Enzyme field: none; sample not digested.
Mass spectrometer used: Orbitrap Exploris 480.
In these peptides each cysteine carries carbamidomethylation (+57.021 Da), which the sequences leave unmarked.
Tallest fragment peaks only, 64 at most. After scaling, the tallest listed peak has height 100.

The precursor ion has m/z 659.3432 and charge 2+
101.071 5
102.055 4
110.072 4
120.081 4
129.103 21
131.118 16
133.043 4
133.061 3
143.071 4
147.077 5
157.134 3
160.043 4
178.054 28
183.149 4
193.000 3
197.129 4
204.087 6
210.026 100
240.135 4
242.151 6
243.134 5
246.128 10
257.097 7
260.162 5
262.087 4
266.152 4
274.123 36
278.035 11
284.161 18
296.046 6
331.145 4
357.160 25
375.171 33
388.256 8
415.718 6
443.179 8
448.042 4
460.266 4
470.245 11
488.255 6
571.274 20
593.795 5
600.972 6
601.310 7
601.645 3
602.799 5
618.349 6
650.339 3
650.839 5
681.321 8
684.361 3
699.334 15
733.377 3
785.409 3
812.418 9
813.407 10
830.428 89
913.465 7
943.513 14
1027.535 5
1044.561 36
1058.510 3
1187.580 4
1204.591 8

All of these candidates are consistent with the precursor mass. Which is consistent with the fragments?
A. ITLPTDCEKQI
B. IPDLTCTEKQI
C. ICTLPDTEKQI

C fits best. b and y ions matched to peaks: 6 for A, 7 for B and 14 for C.

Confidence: very strong
Ion assignments:
830.428  y7
1044.561  y9
274.123  b2
375.171  b3
357.160  b3-H2O
571.274  internal PDTEK
699.334  internal PDTEKQ
943.513  y8
470.245  b4-H2O
246.128  a2
813.407  y7-NH3
812.418  y7-H2O
1204.591  y10
443.179  internal PDTE
388.256  y3
488.255  b4
242.151  y2-H2O
415.718  y7(2+)
618.349  y5
101.071  immonium Q
602.799  y10(2+)
260.162  y2
650.839  precursor-H2O(2+) isotope
243.134  y2-NH3
593.795  b10(2+)
1027.535  y9-NH3
102.055  immonium E
262.087  internal CT
133.043  immonium C(cam)
650.339  precursor-H2O(2+)
733.377  y6